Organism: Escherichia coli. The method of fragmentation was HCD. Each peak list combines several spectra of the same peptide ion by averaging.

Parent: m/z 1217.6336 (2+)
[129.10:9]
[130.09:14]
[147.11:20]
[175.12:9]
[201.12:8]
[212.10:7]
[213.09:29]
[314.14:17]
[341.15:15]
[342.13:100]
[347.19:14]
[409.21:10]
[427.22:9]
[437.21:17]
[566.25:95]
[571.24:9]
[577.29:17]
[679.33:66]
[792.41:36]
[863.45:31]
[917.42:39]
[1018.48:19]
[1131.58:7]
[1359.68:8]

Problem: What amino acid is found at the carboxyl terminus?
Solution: Lysine, written K.

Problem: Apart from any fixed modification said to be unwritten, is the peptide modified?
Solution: Yes, modified as follows: cyclisation to pyroglutamate on E1.

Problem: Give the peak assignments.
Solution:
  342.13 internal PDE
  566.25 b5
  679.33 b6
  917.42 y8
  792.41 b7
  863.45 b8
  213.09 internal PD
  147.11 y1
  1018.48 y9
  437.21 b4
  577.29 y5
  341.15 internal PNE
  130.09 y1-17
  347.19 y3
  409.21 a4
  571.24 internal PNETE
  129.10 y1-18
  1359.68 y12
  1131.58 y10
  212.10 internal PN

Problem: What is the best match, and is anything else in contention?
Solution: {"E[-18.0106]LPDELLALVDIITPNETEAEK": "almost certain"}

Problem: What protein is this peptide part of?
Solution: Ribokinase (rbsK, P0A9J6), residues 172 to 193.

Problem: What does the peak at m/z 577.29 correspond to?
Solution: The m/z 577.29 peak is y5, meaning the last 5 residues (TEAEK), charge 1+.

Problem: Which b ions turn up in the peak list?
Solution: b4, b5, b6, b7 and b8.